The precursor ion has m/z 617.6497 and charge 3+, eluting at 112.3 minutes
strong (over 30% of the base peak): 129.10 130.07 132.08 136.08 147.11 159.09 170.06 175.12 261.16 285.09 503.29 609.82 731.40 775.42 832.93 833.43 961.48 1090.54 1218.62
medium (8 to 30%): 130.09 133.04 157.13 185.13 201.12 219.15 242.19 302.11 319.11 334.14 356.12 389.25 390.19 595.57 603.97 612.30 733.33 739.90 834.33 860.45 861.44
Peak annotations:
  175.12 y1+ +R
  389.25 y3+ +TL
  503.29 y4+ +N
  731.40 y6+ +DI
  860.45 y7+ +E
  961.48 y8+ +T
  1090.54 y9+ +E
  1218.62 y10+ +K
  609.82 y10++
  739.90 y12++ +FI
  775.42 y13++ +A
  832.93 y14++ +D
  302.11 b2+ +WD
  242.19 internal IK
  334.14 internal DAF
  159.09 immonium W
  833.43 y14++ iso1
ID: WDAFIKETEDINTLR (prob. 0.99)
Modified residues: none; Molecular formula: C83H127N21O27; Monoisotopic mass: 1849.9210 Da; Precursor error: +3.4 ppm; Intensity explained: 51%; Bonds covered: 11 of 14; Taxon: Homo sapiens

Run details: This one is from Homo sapiens. Experimental condition: strain: LoVo. Digested with trypsin. Fragmented using HCD.